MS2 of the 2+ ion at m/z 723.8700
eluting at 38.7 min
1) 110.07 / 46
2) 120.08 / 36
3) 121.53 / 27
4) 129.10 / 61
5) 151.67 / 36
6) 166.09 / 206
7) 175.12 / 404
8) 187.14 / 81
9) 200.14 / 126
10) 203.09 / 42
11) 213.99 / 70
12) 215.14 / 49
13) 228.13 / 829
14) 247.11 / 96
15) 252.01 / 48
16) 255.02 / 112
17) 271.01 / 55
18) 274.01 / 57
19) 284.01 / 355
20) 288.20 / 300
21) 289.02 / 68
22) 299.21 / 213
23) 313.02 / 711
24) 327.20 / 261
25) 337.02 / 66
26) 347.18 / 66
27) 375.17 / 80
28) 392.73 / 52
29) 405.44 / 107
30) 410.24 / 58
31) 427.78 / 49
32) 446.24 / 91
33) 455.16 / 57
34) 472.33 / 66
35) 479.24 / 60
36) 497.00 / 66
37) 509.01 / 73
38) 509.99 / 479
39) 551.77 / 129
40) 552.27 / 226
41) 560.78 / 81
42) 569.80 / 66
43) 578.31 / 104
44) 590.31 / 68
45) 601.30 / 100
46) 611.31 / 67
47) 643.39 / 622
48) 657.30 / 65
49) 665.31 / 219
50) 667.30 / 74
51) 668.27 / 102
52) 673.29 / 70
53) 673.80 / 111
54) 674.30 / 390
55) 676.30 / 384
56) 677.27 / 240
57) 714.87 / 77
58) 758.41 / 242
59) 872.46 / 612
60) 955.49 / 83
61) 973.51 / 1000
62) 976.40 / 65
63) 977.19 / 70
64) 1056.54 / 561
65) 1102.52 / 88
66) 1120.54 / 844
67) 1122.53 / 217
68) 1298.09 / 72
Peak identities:
175.12	y1
200.14	a3
228.13	b3
247.11	int(VM(ox))
288.20	y2
299.21	a4
327.20	b4
472.33	y4
551.77	y10-H2O 2+
552.27	y10-NH3 2+
560.78	y10 2+
601.30	y11-H2O 2+
643.39	y6
714.87	prec-H2O 2+
758.41	y7
872.46	y8
955.49	y9-H2O
973.51	y9
1056.54	y10-CH4SO
1102.52	y10-H2O
1120.54	y10
Best hit: GGIVM(ox)TNDGNAILR
Match probability: 99%
Runners-up: none
PTMs: oxidation on M5; Error: -2.9 ppm; Share of listed intensity explained: 55%; Bond coverage: 9 of 13; Source protein: T-complex protein 1 subunit gamma (CCT3, P49368); Position in protein: 55-68; Order taken from the database: G1-I3, G9-N10, A11-I12

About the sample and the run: Sample organism: Homo sapiens. Fragmentation type: HCD.